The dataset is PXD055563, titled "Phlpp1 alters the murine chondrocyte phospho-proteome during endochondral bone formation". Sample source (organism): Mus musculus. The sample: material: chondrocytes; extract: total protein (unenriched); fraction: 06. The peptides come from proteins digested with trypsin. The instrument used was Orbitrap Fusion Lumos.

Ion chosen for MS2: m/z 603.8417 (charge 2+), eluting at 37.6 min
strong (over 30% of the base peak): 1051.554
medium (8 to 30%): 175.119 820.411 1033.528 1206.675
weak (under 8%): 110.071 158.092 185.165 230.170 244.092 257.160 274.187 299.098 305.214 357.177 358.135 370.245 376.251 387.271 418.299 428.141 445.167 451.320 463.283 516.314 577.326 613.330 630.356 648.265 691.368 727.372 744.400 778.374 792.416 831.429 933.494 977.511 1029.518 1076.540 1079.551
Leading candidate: [TMTpro]-ASNNELVR
Match probability: 0.99
Monoisotopic mass: 1205.6689 Da
Precursor mass error: -0.0 ppm
Backbone bonds with an ion: 7 of 7
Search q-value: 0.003
Protein: Small ribosomal subunit protein eS8 (Rps8, P62242)
Protein positions: 85-92
Species: Mus musculus
Neutral mass: 1205.669 Da
Cleavage: one end was not made by the enzyme
Order taken from the database: none
Interpreted peaks: 175.119 [y_1] | 1206.675 [precursor] | 820.411 [b_5] | 387.271 [y_3] | 691.368 [b_4] | 376.251 [b_1] | 577.326 [b_3] | 613.330 [y_5-NH3] | 158.092 [y_1-NH3] | 445.167 [internal-SNNE] | 831.429 [y_7] | 792.416 [a_5] | 305.214 [cleaved tag] | 274.187 [y_2] | 463.283 [b_2] | 933.494 [b_6] | 257.160 [y_2-NH3] | 630.356 [y_5] | 516.314 [y_4] | 727.372 [y_6-NH3] | 358.135 [internal-NNE] | 357.177 [internal-NEL] | 744.400 [y_6] | 370.245 [y_3-NH3]